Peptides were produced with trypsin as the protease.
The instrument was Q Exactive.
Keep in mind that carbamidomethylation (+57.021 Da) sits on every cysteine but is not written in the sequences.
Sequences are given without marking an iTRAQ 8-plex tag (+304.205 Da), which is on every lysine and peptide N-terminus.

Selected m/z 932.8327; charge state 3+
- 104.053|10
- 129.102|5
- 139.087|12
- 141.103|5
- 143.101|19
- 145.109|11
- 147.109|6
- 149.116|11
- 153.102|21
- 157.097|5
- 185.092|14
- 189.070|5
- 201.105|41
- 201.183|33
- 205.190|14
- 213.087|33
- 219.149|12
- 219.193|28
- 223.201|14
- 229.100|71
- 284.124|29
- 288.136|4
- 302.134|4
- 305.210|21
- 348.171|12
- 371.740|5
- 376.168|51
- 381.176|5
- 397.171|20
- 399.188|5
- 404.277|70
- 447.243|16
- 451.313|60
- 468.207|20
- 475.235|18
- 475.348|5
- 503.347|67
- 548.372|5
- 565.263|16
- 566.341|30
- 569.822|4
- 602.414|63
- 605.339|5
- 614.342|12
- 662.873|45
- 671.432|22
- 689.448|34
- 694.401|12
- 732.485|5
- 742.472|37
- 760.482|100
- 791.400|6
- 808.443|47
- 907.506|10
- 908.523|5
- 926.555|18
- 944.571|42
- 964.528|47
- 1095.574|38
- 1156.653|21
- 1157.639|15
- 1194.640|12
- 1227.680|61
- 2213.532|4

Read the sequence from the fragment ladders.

Precursor m/z 932.8327, charge 3+, neutral mass 2795.476 Da.

Series: y; read from: C-terminus; start: water plus a proton (19.018):
y1 451.313: +432.295 = K(+304.21)
y2 566.341: +115.028 = D
y3 694.401: +128.060 = Q
y4 808.443: +114.042 = N
y5 907.506: +99.063 = V
y6 964.528: +57.022 = G
y7 1095.574: +131.046 = M
y8 1194.640: +99.066 = V
Mass difference, last y ion to MH+: 1601.84 = a gap, left open

From the N-terminus, the b series, with one proton (1.007) as its origin:
b1 404.277: +403.270 = V with the terminal +304.21
b2 503.347: +99.070 = V
b3 602.414: +99.067 = V
b4 689.448: +87.034 = S
b5 760.482: +71.034 = A
b7 944.571: +184.089 = a gap that could be P + S
b9 1156.653: +212.082 = a gap that could be D + P
b10 1227.680: +71.027 = A

b 1227.680 plus y 1194.640 differs from the neutral mass plus two protons by 375.17 = a gap, left open

Result: VVVSA[184.089 Da][212.082 Da]A[375.17 Da]VMGVNQDK, incomplete where a mass is shown.

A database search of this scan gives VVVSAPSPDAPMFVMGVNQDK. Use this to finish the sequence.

184.089 Da is PS, whose residues add up to 184.085.
212.082 Da is PD, whose residues add up to 212.080.
375.17 Da is PMF, whose residues add up to 375.162.
The whole peptide comes to 2795.481 Da, against 2795.476 measured.

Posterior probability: 99%
Ions assigned:
ion	m/z
imm. M	104.053
internal-GV-CO	129.102
internal-GV	157.097
internal-PS	185.092
internal-MG	189.070
internal-PM-CO	201.105
internal-PD	213.087
internal-PM	229.100
internal-PDA	284.124
internal-VMG	288.136
intact tag	305.210
internal-PMF	376.168
internal-PDAP	381.176
internal-PSPD	397.171
b1	404.277
y1	451.313
internal-PSPDA	468.207
internal-PMFV	475.235
a2	475.348
b2	503.347
y2	566.341
b3	602.414
b4-H2O	671.432
b4	689.448
y3	694.401
a5	732.485
b5-H2O	742.472
b5	760.482
y4	808.443
y5	907.506
b7-H2O	926.555
b7	944.571
y6	964.528
y7	1095.574
b9	1156.653
y8	1194.640
b10	1227.680